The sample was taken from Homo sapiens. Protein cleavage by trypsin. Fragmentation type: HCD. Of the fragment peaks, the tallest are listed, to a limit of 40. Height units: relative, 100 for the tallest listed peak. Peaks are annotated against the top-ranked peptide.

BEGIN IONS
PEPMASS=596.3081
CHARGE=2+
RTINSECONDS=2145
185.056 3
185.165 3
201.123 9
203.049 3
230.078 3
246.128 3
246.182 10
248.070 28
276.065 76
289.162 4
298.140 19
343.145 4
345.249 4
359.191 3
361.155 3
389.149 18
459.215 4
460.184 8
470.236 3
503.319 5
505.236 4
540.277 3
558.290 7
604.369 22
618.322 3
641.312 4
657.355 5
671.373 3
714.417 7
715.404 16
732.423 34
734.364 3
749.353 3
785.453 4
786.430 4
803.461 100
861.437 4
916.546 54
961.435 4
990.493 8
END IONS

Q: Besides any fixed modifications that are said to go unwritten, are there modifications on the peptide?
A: Yes. To be listed: deamidation on N1 and carbamidomethylation on C2.

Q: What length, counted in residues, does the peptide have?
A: 11 residues.

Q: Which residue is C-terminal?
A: Lysine (K)

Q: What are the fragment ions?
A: 246.182 [y2], 345.249 [y3], 503.319 [y5], 604.369 [y6], 732.423 [y7], 803.461 [y8], 916.546 [y9], 276.065 [b2], 389.149 [b3], 460.184 [b4], 714.417 [y7-H2O], 715.404 [y7-NH3], 785.453 [y8-H2O], 786.430 [y8-NH3], 248.070 [a2], 361.155 [a3], 359.191 [internal TSAV]

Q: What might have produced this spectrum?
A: N(+0.98)C(+57.02)IAQTSAVVK
Conf.: 0.99
Not ruled out: nothing close

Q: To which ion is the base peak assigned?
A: m/z 803.461 = y8; the last 8 residues (AQTSAVVK), charge 1+.

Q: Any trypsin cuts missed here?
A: No missed cleavages.